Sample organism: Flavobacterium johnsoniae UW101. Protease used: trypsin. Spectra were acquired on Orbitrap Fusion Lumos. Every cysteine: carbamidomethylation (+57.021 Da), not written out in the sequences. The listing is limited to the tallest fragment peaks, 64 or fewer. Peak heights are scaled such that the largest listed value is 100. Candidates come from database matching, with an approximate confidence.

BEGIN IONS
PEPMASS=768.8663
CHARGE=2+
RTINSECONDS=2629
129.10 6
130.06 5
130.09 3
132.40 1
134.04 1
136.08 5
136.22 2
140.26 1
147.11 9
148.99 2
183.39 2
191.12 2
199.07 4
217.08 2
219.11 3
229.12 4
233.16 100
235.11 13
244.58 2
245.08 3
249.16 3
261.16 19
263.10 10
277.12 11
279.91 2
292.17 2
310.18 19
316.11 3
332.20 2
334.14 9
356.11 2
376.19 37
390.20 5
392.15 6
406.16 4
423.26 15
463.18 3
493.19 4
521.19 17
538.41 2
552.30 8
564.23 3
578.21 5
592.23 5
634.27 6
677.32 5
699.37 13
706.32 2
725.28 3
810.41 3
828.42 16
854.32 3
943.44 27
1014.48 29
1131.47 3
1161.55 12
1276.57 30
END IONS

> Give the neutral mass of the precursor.
The neutral mass is 1535.718 Da, from (m/z − 1.00728) × 2.

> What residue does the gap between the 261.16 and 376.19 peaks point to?
Here the gap is 115.03, a match for aspartate (D) with its residue mass of 115.03.

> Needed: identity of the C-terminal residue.
Lysine, symbol K.

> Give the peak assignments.
147.11: y1 +K | 310.18: y2 +Y | 423.26: y3 +I | 552.30: y4 +E | 699.37: y5 +F | 828.42: y6 +E | 943.44: y7 +N[+0.9840] | 1014.48: y8 +A | 1161.55: y9 +F | 1276.57: y10 +D | 261.16: b2 +FI | 376.19: b3 +D | 129.10: y1-H2O | 130.09: y1-NH3 | 292.17: y2-H2O | 233.16: a2 | 191.12: int(FA-CO) | 217.08: int(N[+0.9840]E-CO) | 219.11: int(FA) | 229.12: int(ID) | 235.11: int(DF-CO) | 245.08: int(N[+0.9840]E) | 263.10: int(DF) | 277.12: int(EF) | 316.11: int(AN[+0.9840]E) | 334.14: int(DFA) | 390.20: int(FEI) | 392.15: int(N[+0.9840]EF) | 406.16: int(EFE) | 463.18: int(FAN[+0.9840]E) | 521.19: int(N[+0.9840]EFE) | 136.08: immonium Y

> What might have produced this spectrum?
- FIDFAN[+0.9840]EFEIYK 99%